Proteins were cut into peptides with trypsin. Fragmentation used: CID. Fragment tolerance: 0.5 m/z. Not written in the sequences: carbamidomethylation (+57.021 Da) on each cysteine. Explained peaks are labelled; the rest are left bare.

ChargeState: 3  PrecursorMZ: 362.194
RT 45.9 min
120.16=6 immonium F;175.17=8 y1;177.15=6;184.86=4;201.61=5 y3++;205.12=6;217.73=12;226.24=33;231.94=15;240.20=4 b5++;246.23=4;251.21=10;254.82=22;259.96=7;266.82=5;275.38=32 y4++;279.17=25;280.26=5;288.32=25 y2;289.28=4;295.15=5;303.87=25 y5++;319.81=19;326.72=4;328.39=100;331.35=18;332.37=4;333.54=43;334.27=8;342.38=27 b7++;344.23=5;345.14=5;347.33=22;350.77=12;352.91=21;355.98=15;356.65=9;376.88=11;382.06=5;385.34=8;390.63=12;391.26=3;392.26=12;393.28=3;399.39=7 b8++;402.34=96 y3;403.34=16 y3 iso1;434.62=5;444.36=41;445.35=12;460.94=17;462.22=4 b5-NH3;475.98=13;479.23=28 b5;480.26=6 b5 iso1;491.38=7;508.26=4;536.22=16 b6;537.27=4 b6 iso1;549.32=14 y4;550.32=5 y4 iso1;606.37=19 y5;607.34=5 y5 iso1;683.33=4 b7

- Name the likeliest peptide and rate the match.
  GNHGLGFNIR, probability 0.95